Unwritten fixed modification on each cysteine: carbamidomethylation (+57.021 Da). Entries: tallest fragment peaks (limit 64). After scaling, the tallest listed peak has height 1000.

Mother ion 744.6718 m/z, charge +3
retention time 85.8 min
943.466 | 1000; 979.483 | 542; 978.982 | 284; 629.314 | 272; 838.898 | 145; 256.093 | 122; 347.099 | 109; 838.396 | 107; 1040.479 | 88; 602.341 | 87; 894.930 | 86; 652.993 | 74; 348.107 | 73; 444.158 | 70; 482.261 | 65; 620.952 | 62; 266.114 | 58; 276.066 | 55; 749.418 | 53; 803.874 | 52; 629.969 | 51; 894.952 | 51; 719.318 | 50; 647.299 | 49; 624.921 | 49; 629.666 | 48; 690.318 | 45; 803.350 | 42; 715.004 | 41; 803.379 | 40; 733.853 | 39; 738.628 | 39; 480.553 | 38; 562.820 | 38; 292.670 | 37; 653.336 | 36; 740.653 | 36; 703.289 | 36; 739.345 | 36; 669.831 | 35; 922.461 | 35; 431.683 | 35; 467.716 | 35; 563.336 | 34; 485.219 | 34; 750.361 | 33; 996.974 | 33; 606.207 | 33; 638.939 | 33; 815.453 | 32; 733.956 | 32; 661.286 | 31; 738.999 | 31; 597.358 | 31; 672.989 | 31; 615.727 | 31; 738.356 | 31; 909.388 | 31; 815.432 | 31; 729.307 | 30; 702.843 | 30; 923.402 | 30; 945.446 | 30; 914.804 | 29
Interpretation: DCAPIAEALHNCMFWLQR
Estimated probability: 0.90
Monoisotopic mass: 2231.0074 Da | Backbone bonds with an ion: 9 of 17 | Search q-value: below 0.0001 | Measured neutral mass: 2230.994 Da | Order not fixed by the main ion series: D1-C2, A6-E7, L9-N11, C12-M13, W15-R18
Labelled peaks: b2 = 276.066, b3 = 347.099, b4 = 444.158, internal PIAEA = 482.261, y4 = 602.341, y15+++ = 629.314, y16+++ = 652.993, y10++ = 702.843, y11++ = 738.356, precursor-NH3+++ = 738.999, y5 = 749.418, y13++ = 838.396, y13++ 13C = 838.898, y14++ = 894.930, y15++ = 943.466, y16++ = 978.982, y16++ 13C = 979.483, y7 = 1040.479

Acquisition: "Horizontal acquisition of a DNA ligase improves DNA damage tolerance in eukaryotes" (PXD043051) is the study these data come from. The sample analysed here came from Adineta vaga. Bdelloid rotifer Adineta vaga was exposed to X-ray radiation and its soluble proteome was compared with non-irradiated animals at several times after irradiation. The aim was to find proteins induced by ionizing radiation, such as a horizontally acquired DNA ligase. Sample conditions: material: whole animal soluble protein extract. Digestion of the proteins employed trypsin. Instrument used: timsTOF Pro.